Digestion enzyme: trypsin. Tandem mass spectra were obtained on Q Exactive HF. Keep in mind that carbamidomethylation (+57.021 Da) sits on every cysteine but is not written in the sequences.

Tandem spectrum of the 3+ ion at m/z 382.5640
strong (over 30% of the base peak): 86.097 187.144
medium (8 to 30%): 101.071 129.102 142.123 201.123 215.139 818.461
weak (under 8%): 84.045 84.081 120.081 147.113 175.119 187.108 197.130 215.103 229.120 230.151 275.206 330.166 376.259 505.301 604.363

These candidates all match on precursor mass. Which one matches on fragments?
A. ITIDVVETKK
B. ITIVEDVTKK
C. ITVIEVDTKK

A, namely ITIDVVETKK. Looking at matched b and y ions, we get 7 for A, 5 for B and 4 for C.

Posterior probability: 0.99
Peak labels: y1 147.11, y2 275.21, y3 376.26, y4 505.30, y5 604.36, y7 818.46, b2 215.14, y1-H2O 129.10, b2-H2O 197.13, a2 187.14, internal DV-CO 187.11, internal ID-CO 201.12, internal DV 215.10, internal ID 229.12, internal TK 230.15, internal TID 330.17, imm E-H2O 84.05, imm K-NH3 84.08, imm L/I 86.10